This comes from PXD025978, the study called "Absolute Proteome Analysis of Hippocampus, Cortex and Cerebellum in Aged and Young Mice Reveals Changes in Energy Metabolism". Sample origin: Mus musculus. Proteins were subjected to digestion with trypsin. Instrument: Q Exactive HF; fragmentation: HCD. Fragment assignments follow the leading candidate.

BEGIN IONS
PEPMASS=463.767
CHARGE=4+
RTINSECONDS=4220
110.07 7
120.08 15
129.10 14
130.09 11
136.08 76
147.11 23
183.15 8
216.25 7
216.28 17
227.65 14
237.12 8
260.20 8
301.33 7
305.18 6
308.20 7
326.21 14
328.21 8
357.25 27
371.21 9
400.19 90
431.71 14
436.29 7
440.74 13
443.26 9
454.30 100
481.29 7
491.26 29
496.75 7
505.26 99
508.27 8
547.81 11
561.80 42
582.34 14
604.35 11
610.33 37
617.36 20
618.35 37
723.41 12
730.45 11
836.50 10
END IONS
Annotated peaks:
129.10,y1-H2O
130.09,y1-NH3
136.08,imm(Y)
147.11,y1
227.65,y4²⁺
260.20,y2
308.20,int(PPL)
357.25,y3
400.19,b3
436.29,y4-H2O
440.74,b7²⁺
454.30,y4
481.29,int(PRLN)
496.75,b8-NH3²⁺
505.26,b8²⁺
561.80,b9²⁺
610.33,int(PRLNE)
617.36,y5
618.35,b10²⁺
723.41,int(PRLNEI)
730.45,y6
Plausible peptides:
1. QRDPRLNEILYPPLK [very strong, 99%]
PTMs: none; Elemental formula: C84H138N24O23; Matched intensity: 76%; Bond coverage: 9 of 14; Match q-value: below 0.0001; Organism: Mus musculus; Stretches of unproven order: Q1-D3, P4-N7